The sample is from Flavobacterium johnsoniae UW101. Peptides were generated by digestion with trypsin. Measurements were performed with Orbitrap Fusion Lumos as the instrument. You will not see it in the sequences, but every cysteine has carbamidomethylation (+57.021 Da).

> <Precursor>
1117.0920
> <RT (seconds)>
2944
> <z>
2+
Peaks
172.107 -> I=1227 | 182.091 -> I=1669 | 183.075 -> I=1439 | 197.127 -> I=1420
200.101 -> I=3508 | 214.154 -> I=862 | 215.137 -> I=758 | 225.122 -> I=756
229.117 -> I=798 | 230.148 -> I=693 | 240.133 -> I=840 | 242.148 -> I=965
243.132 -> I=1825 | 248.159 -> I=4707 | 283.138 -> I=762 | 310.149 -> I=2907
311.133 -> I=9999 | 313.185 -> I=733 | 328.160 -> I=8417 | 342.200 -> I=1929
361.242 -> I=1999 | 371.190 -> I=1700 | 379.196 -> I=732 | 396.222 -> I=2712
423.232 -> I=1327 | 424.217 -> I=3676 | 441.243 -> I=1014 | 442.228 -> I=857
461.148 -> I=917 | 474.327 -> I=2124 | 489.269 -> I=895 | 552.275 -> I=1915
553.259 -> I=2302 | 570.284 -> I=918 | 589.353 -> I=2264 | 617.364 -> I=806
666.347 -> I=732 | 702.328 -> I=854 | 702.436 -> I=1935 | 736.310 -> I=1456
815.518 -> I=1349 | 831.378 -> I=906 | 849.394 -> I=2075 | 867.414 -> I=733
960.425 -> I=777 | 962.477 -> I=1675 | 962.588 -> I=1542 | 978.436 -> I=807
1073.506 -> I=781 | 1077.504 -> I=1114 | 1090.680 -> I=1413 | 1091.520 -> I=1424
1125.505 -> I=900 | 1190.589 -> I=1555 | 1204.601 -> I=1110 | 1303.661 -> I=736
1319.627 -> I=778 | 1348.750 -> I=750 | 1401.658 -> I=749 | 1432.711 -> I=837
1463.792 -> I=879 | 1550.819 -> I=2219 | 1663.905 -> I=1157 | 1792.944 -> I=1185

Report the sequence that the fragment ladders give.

A neutral mass of 2232.169 Da follows from the precursor at m/z 1117.0920 with charge 2+.

y fragments, read from the C-terminus, starting with one water and one proton (19.018):
y2 248.159: +229.141 = a gap that may be K + T (this step gives no order)
y3 361.242: +113.083 = L/I
y4 474.327: +113.085 = L/I
y5 589.353: +115.026 = D
y6 702.436: +113.083 = L/I
y7 815.518: +113.082 = L/I
y8 962.588: +147.070 = F
y9 1090.680: +128.092 = K
y(n) 1463.792: +373.112 = a stretch of undetermined residues
y(n) 1550.819: +87.027 = S
y(n) 1663.905: +113.086 = L/I
y(n) 1792.944: +129.039 = E
Beyond the last y ion, up to the whole peptide (MH+): 440.23 = a stretch of undetermined residues

We read the b series from the N-terminus, starting from a proton (1.007):
b2 200.101: +199.094 = a gap that may be A + Q (this step gives no order)
b3 328.160: +128.059 = Q
b4 441.243: +113.083 = L/I
b5 570.284: +129.041 = E

That gives [199.094]QLELS[373.112]KFLLDLL[229.141]; these steps do not settle the rest. Mass does not tell L from I, so L stands for either.

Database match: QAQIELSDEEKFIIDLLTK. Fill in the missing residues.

199.094: QA, 199.096 by calculation
373.112: DEE, 373.112 by calculation
229.141: TK, 229.143 by calculation
Total: 2232.189 Da calculated, 2232.169 Da from the precursor.

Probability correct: 99%
Peak labels:
y2	248.159
y3	361.242
y4	474.327
y5	589.353
y6	702.436
y7	815.518
y8	962.588
y9	1090.680
y12	1463.792
y13	1550.819
y14	1663.905
y15	1792.944
b2	200.101
b3	328.160
b4	441.243
b5	570.284
y2-H2O	230.148
b2-H2O	182.091
b2-NH3	183.075
b3-H2O	310.149
b3-NH3	311.133
b4-H2O	423.232
b4-NH3	424.217
b5-H2O	552.275
b5-NH3	553.259
b6-NH3	666.347
b8-H2O	867.414
b10-H2O	1125.505
a2	172.107
int. LT-H2O	197.127
int. QI-CO	214.154
int. LT	215.137
int. IE-H2O	225.122
int. ID	229.117
int. QI	242.148
int. IE	243.132
int. AQI	313.185
int. IID	342.200
int. QIE	371.190
int. AQIE	442.228
int. SDEE	461.148
int. FIID	489.269